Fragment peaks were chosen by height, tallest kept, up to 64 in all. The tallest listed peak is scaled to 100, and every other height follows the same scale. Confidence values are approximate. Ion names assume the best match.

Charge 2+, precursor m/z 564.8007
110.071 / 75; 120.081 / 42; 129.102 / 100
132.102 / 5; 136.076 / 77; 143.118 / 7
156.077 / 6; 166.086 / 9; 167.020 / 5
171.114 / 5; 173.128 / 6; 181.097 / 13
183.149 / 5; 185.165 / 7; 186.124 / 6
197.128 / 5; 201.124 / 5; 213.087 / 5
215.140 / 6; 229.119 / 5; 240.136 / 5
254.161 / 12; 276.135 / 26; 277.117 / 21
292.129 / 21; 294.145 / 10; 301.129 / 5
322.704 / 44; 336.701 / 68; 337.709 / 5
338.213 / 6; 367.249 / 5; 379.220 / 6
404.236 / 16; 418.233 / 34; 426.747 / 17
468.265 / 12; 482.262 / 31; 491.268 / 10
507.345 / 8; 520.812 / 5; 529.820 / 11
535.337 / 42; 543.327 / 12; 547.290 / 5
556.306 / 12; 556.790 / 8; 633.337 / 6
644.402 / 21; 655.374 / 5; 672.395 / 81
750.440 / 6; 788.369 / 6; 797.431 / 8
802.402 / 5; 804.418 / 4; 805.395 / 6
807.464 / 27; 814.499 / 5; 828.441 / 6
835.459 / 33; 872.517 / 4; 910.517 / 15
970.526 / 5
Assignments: y1 +F (166.086), y2 +Q (294.145), b2 +PR (254.161), b3 +L (367.249), b5 +PA (535.337), b6 +H (672.395), b6++ (336.701), b7 +Y (835.459), b7++ (418.233), b8++ +Q (482.262), y2-H2O (276.135), y2-NH3 (277.117), b6-NH3 (655.374), a5 (507.345), a6 (644.402), a7 (807.464), int YQ (292.129), int HY (301.129), imm(H) (110.071), imm(F) (120.081), imm(Y) (136.076)
Suggested sequence: PRLPAHYQF 0.99
Modifications: none
Elemental formula: C54H77N15O12
Error: -0.7 ppm
Bond coverage: 6 of 8
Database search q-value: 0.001
Observed mass: 1127.587 Da
Order taken from the database: P1-R2, P4-A5

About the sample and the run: Organisms in this study: Escherichia coli and Homo sapiens. Sample conditions: strain: A549; material: cells. No protease was added before measurement. MS2 spectra: HCD, acquired on Orbitrap Exploris 480.